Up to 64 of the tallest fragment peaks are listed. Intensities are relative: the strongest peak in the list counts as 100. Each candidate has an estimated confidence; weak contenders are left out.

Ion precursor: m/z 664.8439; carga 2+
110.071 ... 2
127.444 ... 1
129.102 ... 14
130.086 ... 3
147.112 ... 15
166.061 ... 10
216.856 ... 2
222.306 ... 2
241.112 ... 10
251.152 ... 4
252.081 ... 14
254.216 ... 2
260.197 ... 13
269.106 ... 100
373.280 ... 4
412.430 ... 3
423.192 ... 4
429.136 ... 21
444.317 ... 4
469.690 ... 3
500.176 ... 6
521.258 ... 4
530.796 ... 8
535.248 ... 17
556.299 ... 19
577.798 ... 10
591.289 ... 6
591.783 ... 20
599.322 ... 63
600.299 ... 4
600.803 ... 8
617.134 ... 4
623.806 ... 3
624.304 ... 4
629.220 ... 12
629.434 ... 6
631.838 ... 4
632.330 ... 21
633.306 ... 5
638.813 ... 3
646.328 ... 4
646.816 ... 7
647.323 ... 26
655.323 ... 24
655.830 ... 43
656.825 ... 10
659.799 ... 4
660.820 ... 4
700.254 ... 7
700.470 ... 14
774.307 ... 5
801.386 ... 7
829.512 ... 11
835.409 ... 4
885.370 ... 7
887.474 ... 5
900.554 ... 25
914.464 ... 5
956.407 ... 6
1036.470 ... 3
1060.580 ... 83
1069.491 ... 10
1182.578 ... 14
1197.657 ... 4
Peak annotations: y1 +K (147.112), y2 +I (260.197), y3 +L (373.280), y4 +A (444.317), y6 +GK (629.434), y7 +A (700.470), y8 +E (829.512), y9 +A (900.554), y10 +C(+57.02) (1060.580), y10^2 (530.796), y11^2 +H (599.322), b2 +MH (269.106), b3 +C(+57.02) (429.136), b4 +A (500.176), b5 +E (629.220), b6 +A (700.254), b8 +GK (885.370), b9 +A (956.407), b10 +L (1069.491), b10^2 (535.248), b11 +I (1182.578), y1-H2O (129.102), y1-NH3 (130.086), a2 (241.112), imm(H) (110.071)
Candidate sequences: {"MHC(+57.02)AEAGKALIK": "99%"}
Modified residues: carbamidomethylation on C3
Chemical formula: C56H97N17O16S2
Calculated mass: 1327.6741 Da

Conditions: Sample conditions: run type: standard. Fragmentation was carried out by HCD. Sample: chemically synthesised peptides.